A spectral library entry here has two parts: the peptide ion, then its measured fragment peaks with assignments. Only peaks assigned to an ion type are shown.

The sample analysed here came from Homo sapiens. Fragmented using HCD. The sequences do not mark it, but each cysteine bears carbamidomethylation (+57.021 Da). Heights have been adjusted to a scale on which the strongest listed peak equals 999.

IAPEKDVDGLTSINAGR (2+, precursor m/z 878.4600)
175.12 / 77 (y1),
185.13 / 102 (b2),
199.11 / 43 (int PE-CO),
227.10 / 149 (int PE),
228.13 / 26 (int IN),
232.14 / 48 (y2),
355.20 / 147 (int PEK),
417.22 / 67 (y4),
470.22 / 54 (int PEKD),
569.29 / 54 (int PEKDV),
617.34 / 53 (y6),
673.36 / 149 (y13²⁺),
684.32 / 91 (int PEKDVD),
718.39 / 90 (y7),
777.89 / 65 (y15-NH3²⁺),
786.40 / 999 (y15²⁺),
821.92 / 204 (y16²⁺),
868.44 / 56 (b8),
888.49 / 203 (y9),
1003.51 / 163 (y10),
1102.59 / 85 (y11),
1217.61 / 182 (y12),
1571.79 / 63 (y15)
Assignment confidence: high

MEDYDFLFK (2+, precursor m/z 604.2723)
120.08 / 93 (imm(F)),
129.10 / 58 (y1-H2O),
130.09 / 63 (y1-NH3),
136.08 / 41 (imm(Y)),
147.11 / 101 (y1),
227.07 / 28 (int ED-H2O),
233.10 / 716 (a2),
233.17 / 29 (int FL-CO),
243.08 / 46 (b2-H2O),
245.08 / 40 (int ED),
251.10 / 30 (int DY-CO),
261.09 / 525 (b2),
261.16 / 30 (int FL),
276.17 / 40 (y2-H2O),
279.10 / 35 (int DY),
294.18 / 253 (y2),
376.12 / 171 (b3),
376.19 / 32 (int DFL),
394.13 / 60 (int DYD),
407.27 / 128 (y3),
426.17 / 34 (int YDF),
523.26 / 11 (int DFLF),
541.19 / 54 (int DYDF),
554.34 / 219 (y4),
669.36 / 148 (y5),
832.43 / 284 (y6),
930.42 / 13 (y7-NH3),
947.45 / 999 (y7),
1058.48 / 94 (y8-H2O),
1076.50 / 451 (y8)
Assignment confidence: very high

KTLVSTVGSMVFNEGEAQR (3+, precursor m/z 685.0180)
175.12 / 446 (y1),
201.12 / 122 (int TV),
262.12 / 159 (int FN),
303.18 / 107 (y2),
374.21 / 287 (y3),
442.30 / 127 (b4),
503.26 / 121 (y4),
560.28 / 829 (y5),
689.32 / 430 (y6),
786.33 / 174 (y7-NH3),
786.47 / 99 (b8),
803.36 / 816 (y7),
855.50 / 269 (b9-H2O),
873.50 / 335 (b9),
933.41 / 300 (y8-NH3),
950.43 / 999 (y8),
986.53 / 179 (b10-H2O),
1004.54 / 546 (b10),
1049.50 / 205 (y9),
1103.61 / 309 (b11)
Assignment confidence: very high

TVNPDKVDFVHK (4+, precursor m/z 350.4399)
110.07 / 363 (imm(H)),
120.08 / 508 (imm(F)),
129.10 / 485 (y1-H2O),
130.09 / 137 (y1-NH3),
147.11 / 205 (y1),
173.13 / 999 (a2),
185.09 / 49 (int PD-CO),
201.12 / 133 (b2),
213.09 / 85 (int PD),
214.12 / 98 (int VN),
237.14 / 100 (int VH),
265.66 / 122 (y4²⁺),
266.16 / 259 (y2-H2O),
284.17 / 310 (y2),
323.17 / 36 (y5²⁺),
341.18 / 83 (int PDK),
362.20 / 114 (y9³⁺),
383.24 / 136 (y3),
436.75 / 100 (y7²⁺),
494.27 / 141 (y8²⁺),
530.31 / 163 (y4),
533.79 / 149 (y9-H2O²⁺),
542.79 / 520 (y9²⁺),
555.28 / 77 (int PDKVD),
599.82 / 40 (y10²⁺),
627.33 / 37 (y5-H2O),
645.34 / 289 (y5),
744.41 / 192 (y6)
Assignment confidence: very high